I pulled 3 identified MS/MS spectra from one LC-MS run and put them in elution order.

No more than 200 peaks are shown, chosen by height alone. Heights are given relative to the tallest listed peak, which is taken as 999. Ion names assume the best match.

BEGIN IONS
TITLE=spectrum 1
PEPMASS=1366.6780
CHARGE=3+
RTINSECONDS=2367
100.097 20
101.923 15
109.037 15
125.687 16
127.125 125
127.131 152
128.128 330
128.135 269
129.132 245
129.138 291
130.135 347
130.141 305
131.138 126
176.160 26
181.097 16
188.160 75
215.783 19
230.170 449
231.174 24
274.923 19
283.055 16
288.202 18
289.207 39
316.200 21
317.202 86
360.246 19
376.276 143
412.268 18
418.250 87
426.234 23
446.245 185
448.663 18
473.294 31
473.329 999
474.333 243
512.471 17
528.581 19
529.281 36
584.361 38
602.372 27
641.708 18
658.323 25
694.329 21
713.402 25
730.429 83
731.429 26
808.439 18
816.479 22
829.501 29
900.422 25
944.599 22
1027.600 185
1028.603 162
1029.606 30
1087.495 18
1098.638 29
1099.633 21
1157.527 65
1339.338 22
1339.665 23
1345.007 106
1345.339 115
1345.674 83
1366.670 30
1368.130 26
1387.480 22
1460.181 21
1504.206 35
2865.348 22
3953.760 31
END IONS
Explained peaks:
y1 +K[TMT6plex] 376.276
y2 +P 473.329
y3 +E 602.372
y4 +Q 730.429
y5 +V 829.501
y7 +PT 1027.600
y8 +A 1098.638
b1 +[TMT6plex]-S 317.202
b2 +E 446.245
y3-H2O 584.361
y4-NH3 713.402
b3-CH4SO 529.281
b4-CH4SO 658.323
b6-CH4SO 900.422
b8-CH4SO 1157.527
a1 289.207
a2 418.250
int PTVQ 426.234
cleaved tag 230.170
tag reporter 127.125
tag reporter 127.131
tag reporter 128.128
tag reporter 128.135
tag reporter 129.132
tag reporter 129.138
tag reporter 130.135
tag reporter 130.141
tag reporter 131.138
cleaved tag iso1 231.174
y2 iso1 474.333
y4 iso1 731.429
y7 iso1 1028.603
y7 iso2 1029.606
y8 iso1 1099.633
Proposed sequence: [TMT6plex]-SEM[Oxidation]ENQEQIEESK[TMT6plex]EQESSSGGSLAPTVQEPK[TMT6plex] selected as M+2, 85%
Mods: a TMT 6/10/11-plex tag on the N-terminus, oxidation on M3, a TMT 6/10/11-plex tag on K13 and a TMT 6/10/11-plex tag on K31; Bonds covered: 9 of 30; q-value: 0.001; Stretches of unproven order: M3-L23, P25-T26

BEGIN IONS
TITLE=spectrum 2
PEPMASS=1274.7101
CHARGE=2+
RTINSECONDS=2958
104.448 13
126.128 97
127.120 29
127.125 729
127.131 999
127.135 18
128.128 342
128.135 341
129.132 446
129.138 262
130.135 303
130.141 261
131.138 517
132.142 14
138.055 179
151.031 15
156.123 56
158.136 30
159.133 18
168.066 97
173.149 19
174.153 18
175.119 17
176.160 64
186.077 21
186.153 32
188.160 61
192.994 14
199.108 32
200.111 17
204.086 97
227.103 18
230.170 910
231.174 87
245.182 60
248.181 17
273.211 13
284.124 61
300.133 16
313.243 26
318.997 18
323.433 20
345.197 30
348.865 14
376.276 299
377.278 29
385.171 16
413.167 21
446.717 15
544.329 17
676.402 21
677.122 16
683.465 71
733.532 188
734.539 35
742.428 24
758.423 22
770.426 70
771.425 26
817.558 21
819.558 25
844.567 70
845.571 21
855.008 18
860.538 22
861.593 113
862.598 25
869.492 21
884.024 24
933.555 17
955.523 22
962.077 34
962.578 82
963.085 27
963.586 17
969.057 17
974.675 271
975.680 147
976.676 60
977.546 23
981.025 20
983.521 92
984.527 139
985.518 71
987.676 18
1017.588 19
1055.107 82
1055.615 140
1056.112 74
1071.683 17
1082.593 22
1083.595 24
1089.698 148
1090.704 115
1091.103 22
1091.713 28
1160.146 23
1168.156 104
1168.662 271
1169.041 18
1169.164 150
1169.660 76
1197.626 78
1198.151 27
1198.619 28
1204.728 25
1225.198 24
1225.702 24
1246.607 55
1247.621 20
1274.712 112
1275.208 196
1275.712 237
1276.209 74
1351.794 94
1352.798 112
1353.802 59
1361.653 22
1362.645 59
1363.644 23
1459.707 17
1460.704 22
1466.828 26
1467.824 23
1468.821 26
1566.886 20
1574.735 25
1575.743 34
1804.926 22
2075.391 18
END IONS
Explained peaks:
y1 +K[TMT6plex] 376.276
y2 +K[TMT6plex] 733.532
y3 +Q 861.593
y4 +I 974.675
y5 +D 1089.698
y6 +D 1204.728
y7 +F 1351.794
y7²⁺ 676.402
y8 +D 1466.828
b6 983.521
b7 +V 1082.593
b8 +D 1197.626
b10 +FD 1459.707
b11 +D 1574.735
y3-NH3 844.567
y5-H2O 1071.683
a6 955.523
precursor²⁺ 1274.712
int PEG 284.124
int PEGE 413.167
cleaved tag 230.170
tag reporter 126.128
tag reporter 127.120
tag reporter 127.125
tag reporter 127.131
tag reporter 127.135
tag reporter 128.128
tag reporter 128.135
tag reporter 129.132
tag reporter 129.138
tag reporter 130.135
tag reporter 130.141
tag reporter 131.138
tag reporter iso1 132.142
cleaved tag iso1 231.174
y1 iso1 377.278
y2 iso1 734.539
y3-NH3 iso1 845.571
y3 iso1 862.598
y4 iso1 975.680
y4 iso2 976.676
b7 iso1 1083.595
y5 iso1 1090.704
y5 iso2 1091.713
precursor²⁺ iso1 1275.208
precursor²⁺ iso2 1275.712
precursor²⁺ iso3 1276.209
y7 iso1 1352.798
y7 iso2 1353.802
b10 iso1 1460.704
y8 iso1 1467.824
y8 iso2 1468.821
b11 iso1 1575.743
Proposed sequence: [TMT6plex]-IPEGEK[Succinyl]VDFDDIQK[TMT6plex]K[TMT6plex], 90%
Mods: a TMT 6/10/11-plex tag on the N-terminus, succinylation on K6, a TMT 6/10/11-plex tag on K14 and a TMT 6/10/11-plex tag on K15; Bonds covered: 9 of 14; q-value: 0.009; Stretches of unproven order: I1-K6

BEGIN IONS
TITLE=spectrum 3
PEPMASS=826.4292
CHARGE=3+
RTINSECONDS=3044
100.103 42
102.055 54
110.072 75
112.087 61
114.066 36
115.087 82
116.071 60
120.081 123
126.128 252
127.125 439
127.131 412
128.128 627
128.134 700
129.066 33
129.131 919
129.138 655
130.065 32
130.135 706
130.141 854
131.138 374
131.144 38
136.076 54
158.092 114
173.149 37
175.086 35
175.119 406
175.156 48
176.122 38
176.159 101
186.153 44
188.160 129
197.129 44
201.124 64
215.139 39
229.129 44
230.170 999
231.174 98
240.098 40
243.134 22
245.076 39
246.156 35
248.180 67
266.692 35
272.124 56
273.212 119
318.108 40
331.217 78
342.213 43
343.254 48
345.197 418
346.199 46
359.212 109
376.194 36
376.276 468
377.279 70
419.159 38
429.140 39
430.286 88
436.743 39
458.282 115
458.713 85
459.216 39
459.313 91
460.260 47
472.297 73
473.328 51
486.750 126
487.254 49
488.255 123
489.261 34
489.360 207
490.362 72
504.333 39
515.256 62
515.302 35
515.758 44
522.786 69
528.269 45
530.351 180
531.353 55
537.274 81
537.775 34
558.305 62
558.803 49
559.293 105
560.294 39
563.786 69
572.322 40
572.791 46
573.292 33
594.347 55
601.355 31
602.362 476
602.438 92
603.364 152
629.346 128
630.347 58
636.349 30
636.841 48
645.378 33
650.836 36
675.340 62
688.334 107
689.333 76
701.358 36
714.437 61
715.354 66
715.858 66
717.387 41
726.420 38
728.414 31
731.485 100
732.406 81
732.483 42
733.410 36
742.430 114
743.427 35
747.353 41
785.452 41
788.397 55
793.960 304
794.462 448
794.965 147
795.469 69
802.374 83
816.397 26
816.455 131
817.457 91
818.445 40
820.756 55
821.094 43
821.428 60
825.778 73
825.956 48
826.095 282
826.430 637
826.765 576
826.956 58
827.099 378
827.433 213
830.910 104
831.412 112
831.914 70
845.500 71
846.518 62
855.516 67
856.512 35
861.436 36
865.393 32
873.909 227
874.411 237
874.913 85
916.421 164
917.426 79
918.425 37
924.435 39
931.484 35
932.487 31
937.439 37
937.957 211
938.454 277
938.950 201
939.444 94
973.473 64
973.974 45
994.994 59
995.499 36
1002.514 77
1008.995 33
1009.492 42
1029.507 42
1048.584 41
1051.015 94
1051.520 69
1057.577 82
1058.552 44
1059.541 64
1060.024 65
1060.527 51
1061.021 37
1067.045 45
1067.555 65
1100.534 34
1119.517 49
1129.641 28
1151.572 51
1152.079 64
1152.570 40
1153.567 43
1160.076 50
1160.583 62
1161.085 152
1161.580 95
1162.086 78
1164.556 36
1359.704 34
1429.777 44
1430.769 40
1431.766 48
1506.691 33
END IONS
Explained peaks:
y1 +R 175.119
y2 +A 246.156
y6 602.362
y7 +D 717.387
y8 +V 816.455
y9 +D 931.484
y10 +A 1002.514
y20²⁺ 1059.541
b1 +[TMT6plex]-E 359.212
b2 +E 488.255
b3 +A 559.293
b4 +E 688.334
b5 +N 802.374
b6 +N 916.421
b7 +L 1029.507
b8 +A 1100.534
b13²⁺ 830.910
b15²⁺ +VD 937.957
b16²⁺ +A 973.473
b17²⁺ +A 1008.995
b20²⁺ +TLA 1151.572
y1-NH3 158.092
y2-NH3 229.129
y3-NH3 342.213
y13-NH3 1359.704
b9-H2O 1153.567
b18-NH3²⁺ 1051.015
a1 331.217
a2 460.260
precursor³⁺ 826.095
immonium E 102.055
immonium R-NH3 112.087
immonium F 120.081
cleaved tag 230.170
tag reporter 126.128
tag reporter 127.125
tag reporter 127.131
tag reporter 128.128
tag reporter 128.134
tag reporter 129.131
tag reporter 129.138
tag reporter 130.135
tag reporter 130.141
tag reporter 131.138
tag reporter 131.144
y1 iso1 176.122
cleaved tag iso1 231.174
b2 iso1 489.261
b3 iso1 560.294
y6 iso1 603.364
b4 iso1 689.333
y8 iso1 817.457
precursor³⁺ iso1 826.430
precursor³⁺ iso2 826.765
precursor³⁺ iso3 827.099
b13²⁺ iso1 831.412
b13²⁺ iso2 831.914
b6 iso1 917.426
b6 iso2 918.425
y9 iso1 932.487
b15²⁺ iso1 938.454
b15²⁺ iso2 938.950
b15²⁺ iso3 939.444
b16²⁺ iso1 973.974
b17²⁺ iso1 1009.492
b18-NH3²⁺ iso1 1051.520
b20²⁺ iso1 1152.079
Proposed sequence: [TMT6plex]-EEAENNLAAFRADVDAATLAR selected as M+1, 99%
Mods: a TMT 6/10/11-plex tag on the N-terminus; Bonds covered: 17 of 20; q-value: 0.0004; Stretches of unproven order: A9-R11, T18-L19

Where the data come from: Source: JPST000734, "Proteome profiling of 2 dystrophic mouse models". The material is from Mus musculus. Experimental condition: strain: C57BL/6 background; material: tibialis anterior muscle; health: mixed: healthy and Duchenne muscular dystrophy models; time: 16 weeks of age; multiplexed genotypes: wild type, mdx, mdx52 (3 mice each); fraction: IEF fraction 22. Peptides were produced with trypsin as the protease. Fragment spectra were generated by HCD and measured on Q Exactive.